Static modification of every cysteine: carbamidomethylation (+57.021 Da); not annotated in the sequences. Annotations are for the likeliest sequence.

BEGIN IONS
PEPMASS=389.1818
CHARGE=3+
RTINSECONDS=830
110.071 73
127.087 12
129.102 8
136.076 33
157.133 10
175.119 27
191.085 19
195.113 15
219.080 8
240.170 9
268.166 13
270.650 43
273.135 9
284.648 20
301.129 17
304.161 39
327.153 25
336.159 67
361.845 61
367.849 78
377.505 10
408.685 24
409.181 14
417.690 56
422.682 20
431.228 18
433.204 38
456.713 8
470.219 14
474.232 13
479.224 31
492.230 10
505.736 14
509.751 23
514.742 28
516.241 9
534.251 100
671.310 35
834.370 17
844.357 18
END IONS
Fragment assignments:
- 175.119: y1
- 304.161: y2
- 433.204: y3
- 534.251: y4
- 671.310: y5
- 336.159: y5^2
- 834.370: y6
- 417.690: y6^2
- 474.232: y7^2
- 509.751: y8^2
- 219.080: b2
- 516.241: y4-H2O
- 327.153: y5-H2O^2
- 408.685: y6-H2O^2
- 409.181: y6-NH3^2
- 268.166: b3-CH4SO
- 431.228: b4-CH4SO
- 844.357: b7-H2O
- 422.682: b7-H2O^2
- 191.085: a2
- 367.849: prec-CH4SO^3
- 273.135: int. YH-CO
- 301.129: int. YH
- 110.071: immonium H
- 136.076: immonium Y
Potential peptides:
1. M[+15.9949]ALYHTEER - very strong
Bonds covered: 8 of 8 | Protein match: Inorganic pyrophosphatase 2, mitochondrial (PPA2, Q9H2U2) | Position in protein: 32-40 | Organism: Homo sapiens | Precursor neutral mass: 1164.524 Da | Order not shown by the fragments: none

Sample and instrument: In terms of species, the sample is from Homo sapiens. Peptides were fragmented with HCD.